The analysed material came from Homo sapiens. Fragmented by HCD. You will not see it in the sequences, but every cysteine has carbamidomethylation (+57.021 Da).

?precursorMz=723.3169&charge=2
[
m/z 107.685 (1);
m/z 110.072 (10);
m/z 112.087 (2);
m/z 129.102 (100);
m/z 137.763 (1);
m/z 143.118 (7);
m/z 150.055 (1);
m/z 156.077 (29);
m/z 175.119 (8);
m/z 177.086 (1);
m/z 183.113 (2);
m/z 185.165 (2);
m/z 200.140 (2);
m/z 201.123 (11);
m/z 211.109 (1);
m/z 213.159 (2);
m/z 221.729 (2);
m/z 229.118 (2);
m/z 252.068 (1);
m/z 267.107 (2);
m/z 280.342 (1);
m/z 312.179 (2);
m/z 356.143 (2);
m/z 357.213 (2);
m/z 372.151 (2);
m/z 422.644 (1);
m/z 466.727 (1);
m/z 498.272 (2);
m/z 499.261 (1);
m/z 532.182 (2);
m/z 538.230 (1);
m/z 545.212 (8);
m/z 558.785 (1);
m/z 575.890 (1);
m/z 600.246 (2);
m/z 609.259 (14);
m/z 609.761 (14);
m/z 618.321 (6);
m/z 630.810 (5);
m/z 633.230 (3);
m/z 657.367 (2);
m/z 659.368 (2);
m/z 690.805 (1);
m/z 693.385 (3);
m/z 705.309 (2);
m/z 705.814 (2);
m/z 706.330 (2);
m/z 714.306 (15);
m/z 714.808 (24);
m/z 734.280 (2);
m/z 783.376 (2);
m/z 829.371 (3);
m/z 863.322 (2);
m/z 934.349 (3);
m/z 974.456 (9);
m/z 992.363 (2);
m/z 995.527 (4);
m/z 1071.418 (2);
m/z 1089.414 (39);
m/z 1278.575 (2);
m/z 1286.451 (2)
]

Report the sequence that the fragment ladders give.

The neutral mass of the precursor (m/z 723.3169, 2+) is 1444.619 Da.

y ladder (C-terminus first), start = water + proton (19.018):
y1 156.077: +137.059 = H
y3 372.151: +216.074 = perhaps D + T, or E + S (order unknown)
y4 532.182: +160.031 = C(+57.02)
y5 633.230: +101.048 = T
y6 734.280: +101.050 = T
y7 863.322: +129.042 = E
y8 992.363: +129.041 = E
y9 1089.414: +97.051 = P
Spacing between the final y ion and MH+: 356.21 = a gap, left open

Start at 1.007 (a proton) and follow the b series from the N-terminus:
b2 229.118: +228.111 = perhaps D + L/I, or E + V, or M + P (order unknown)
b3 357.213: +128.095 = K

From these steps alone: [gap 228.111]KPEETTC[gap 216.074]H.

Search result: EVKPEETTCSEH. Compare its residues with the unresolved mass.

- EV: calculated 228.111, observed 228.111
- SE: calculated 216.075, observed 216.074
The peptide's calculated mass is 1444.614 Da.

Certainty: very strong
Labelled peaks:
ion	m/z
imm(H)	110.072
y1	156.077
a2	201.123
b2-H2O	211.109
b2	229.118
y2-H2O	267.107
int PEE	356.143
b3	357.213
y3	372.151
y4	532.182
y9++	545.212
y10++	609.259
y10++ 13C	609.761
y5	633.230
precursor-H2O++	714.306
precursor-NH3++	714.808
y6	734.280
y7	863.322
y8	992.363
y9	1089.414